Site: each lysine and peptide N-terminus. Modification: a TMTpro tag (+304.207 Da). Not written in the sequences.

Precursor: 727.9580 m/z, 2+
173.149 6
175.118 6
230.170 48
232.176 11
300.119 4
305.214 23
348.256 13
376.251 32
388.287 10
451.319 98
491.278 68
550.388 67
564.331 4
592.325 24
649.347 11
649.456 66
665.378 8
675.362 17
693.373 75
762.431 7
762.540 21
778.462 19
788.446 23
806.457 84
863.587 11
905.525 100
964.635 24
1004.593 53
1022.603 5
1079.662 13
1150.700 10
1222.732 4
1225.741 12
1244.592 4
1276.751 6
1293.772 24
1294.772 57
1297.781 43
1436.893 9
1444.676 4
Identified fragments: y(1) +K at 451.319, y(2) +V at 550.388, y(3) +V at 649.456, y(4) +I at 762.540, y(5) +T at 863.587, y(6) +T at 964.635, y(7) +D at 1079.662, b(1) +A at 376.251, b(2) +D at 491.278, b(3) +T at 592.325, b(4) +T at 693.373, b(5) +I at 806.457, b(6) +V at 905.525, b(7) +V at 1004.593, b(4)-H2O at 675.362, b(5)-H2O at 788.446, a(1) at 348.256, a(3) at 564.331, a(4) at 665.378, a(5) at 778.462, tag ion at 305.214
Sequences that fit:
1) ADTTIVVK (high, 99%)
Calculated monoisotopic mass: 1453.9001 Da | Mass error: +0.9 ppm | Matched intensity: 75% | Bond coverage: 7 of 7 | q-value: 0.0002 | Protein: Rho guanine nucleotide exchange factor 16 (Arhgef16, Q3U5C8) | Species: Mus musculus

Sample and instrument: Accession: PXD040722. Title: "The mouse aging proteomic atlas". Taxon: Mus musculus. Recorded for this sample: strain: C57BL/6J; genotype: wild type; mixed in run: ages 6, 15, 24 and 30 months. Proteolysis: trypsin. The peptides were measured on Orbitrap Fusion Lumos.